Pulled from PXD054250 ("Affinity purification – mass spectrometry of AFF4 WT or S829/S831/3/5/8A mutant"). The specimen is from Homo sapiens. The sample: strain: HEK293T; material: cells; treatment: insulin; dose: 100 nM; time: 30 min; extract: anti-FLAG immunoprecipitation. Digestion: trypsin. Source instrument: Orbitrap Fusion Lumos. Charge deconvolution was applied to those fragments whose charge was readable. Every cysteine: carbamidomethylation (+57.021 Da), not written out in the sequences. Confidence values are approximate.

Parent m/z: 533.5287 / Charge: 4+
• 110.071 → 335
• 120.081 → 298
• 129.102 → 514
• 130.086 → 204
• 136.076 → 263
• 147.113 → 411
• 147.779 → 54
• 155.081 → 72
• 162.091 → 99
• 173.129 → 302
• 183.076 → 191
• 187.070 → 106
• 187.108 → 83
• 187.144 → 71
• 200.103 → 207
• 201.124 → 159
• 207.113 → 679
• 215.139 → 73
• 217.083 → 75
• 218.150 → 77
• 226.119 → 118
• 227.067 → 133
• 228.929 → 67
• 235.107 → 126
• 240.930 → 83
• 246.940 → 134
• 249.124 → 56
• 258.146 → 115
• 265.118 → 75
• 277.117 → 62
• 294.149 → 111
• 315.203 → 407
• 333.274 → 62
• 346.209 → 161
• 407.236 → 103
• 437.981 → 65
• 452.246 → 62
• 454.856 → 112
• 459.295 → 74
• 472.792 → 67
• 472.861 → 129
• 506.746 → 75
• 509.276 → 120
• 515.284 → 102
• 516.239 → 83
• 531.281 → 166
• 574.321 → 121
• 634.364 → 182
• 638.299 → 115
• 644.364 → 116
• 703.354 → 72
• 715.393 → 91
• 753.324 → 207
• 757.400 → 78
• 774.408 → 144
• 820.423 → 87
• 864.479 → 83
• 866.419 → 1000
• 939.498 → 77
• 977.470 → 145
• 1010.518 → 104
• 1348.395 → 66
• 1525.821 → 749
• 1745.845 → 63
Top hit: SFENKPPAHIAASHLSEPAK
Estimated confidence: very strong
PTMs: none
Monoisotopic mass: 2130.0858 Da
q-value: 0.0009
Protein's organism: Homo sapiens
Observed mass: 2130.086 Da
Order not fixed by the main ion series: S1-F2, E3-K5, P7-I10, A12-H14, S16-E17
Ion assignments:
m/z 1525.821: y15
m/z 207.113: a2
m/z 129.102: y1-H2O
m/z 147.113: y1
m/z 315.203: y3
m/z 110.071: immonium H
m/z 120.081: immonium F
m/z 130.086: y1-NH3
m/z 531.281: y5
m/z 201.124: y2-NH3
m/z 235.107: b2
m/z 509.276: y15 3+
m/z 644.364: y6
m/z 1010.518: y10
m/z 939.498: y9
m/z 218.150: y2
m/z 703.354: b6